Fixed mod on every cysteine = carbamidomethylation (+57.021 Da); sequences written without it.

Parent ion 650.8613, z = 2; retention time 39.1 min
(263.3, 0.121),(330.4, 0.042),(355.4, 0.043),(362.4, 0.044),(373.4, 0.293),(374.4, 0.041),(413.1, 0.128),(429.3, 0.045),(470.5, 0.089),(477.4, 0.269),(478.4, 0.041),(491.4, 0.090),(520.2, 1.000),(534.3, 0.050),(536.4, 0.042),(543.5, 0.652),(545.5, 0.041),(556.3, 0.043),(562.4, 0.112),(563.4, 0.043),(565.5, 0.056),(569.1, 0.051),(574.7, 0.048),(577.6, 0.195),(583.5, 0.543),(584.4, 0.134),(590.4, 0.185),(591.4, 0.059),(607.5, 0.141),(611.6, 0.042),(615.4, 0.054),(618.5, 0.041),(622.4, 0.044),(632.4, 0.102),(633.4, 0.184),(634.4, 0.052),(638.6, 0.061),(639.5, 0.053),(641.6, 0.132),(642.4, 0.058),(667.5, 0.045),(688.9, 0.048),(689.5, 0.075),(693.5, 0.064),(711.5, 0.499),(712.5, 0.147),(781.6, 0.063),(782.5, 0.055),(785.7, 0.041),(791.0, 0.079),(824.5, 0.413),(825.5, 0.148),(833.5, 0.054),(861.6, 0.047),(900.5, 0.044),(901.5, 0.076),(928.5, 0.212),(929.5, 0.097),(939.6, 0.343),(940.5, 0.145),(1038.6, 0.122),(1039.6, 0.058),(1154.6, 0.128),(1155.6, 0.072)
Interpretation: FDVDIKPLPEK - secure
Modified residues: none
Chemical formula: C61H97N13O18
Calculated monoisotopic mass: 1299.7075 Da
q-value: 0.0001
Species: Chlamydomonas reinhardtii
Residues the ladder does not order: P7-L8, P9-E10
Assigned peaks:
(263.3, 0.121) [b2],(330.4, 0.042) [?],(355.4, 0.043) [y3-H2O],(362.4, 0.044) [b3],(373.4, 0.293) [y3],(374.4, 0.041) [y3 isotope],(413.1, 0.128) [y7++],(429.3, 0.045) [?],(470.5, 0.089) [y8++],(477.4, 0.269) [b4],(478.4, 0.041) [b4 isotope],(491.4, 0.090) [?],(520.2, 1.000) [y9++],(534.3, 0.050) [?],(536.4, 0.042) [?],(543.5, 0.652) [?],(545.5, 0.041) [?],(556.3, 0.043) [?],(562.4, 0.112) [a5],(563.4, 0.043) [?],(565.5, 0.056) [y5-H2O],(569.1, 0.051) [?],(574.7, 0.048) [?],(577.6, 0.195) [y10++],(583.5, 0.543) [y5],(584.4, 0.134) [y5 isotope],(590.4, 0.185) [b5],(591.4, 0.059) [b5 isotope],(607.5, 0.141) [?],(611.6, 0.042) [?],(615.4, 0.054) [?],(618.5, 0.041) [?],(622.4, 0.044) [?],(632.4, 0.102) [?],(633.4, 0.184) [?],(634.4, 0.052) [?],(638.6, 0.061) [?],(639.5, 0.053) [?],(641.6, 0.132) [?],(642.4, 0.058) [?],(667.5, 0.045) [?],(688.9, 0.048) [?],(689.5, 0.075) [?],(693.5, 0.064) [y6-H2O],(711.5, 0.499) [y6],(712.5, 0.147) [y6 isotope],(781.6, 0.063) [?],(782.5, 0.055) [?],(785.7, 0.041) [?],(791.0, 0.079) [?],(824.5, 0.413) [y7],(825.5, 0.148) [y7 isotope],(833.5, 0.054) [?],(861.6, 0.047) [?],(900.5, 0.044) [?],(901.5, 0.076) [?],(928.5, 0.212) [b8],(929.5, 0.097) [b8 isotope],(939.6, 0.343) [y8],(940.5, 0.145) [y8 isotope],(1038.6, 0.122) [y9],(1039.6, 0.058) [y9 isotope],(1154.6, 0.128) [b10],(1155.6, 0.072) [b10 isotope]

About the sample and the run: Material from Chlamydomonas reinhardtii was analysed. Recorded for this sample: run type: fraction series; material: whole cells; fraction: 50. Enzyme: trypsin. Fragmentation technique: CID. MS2 resolution: low (0.5 m/z tolerance).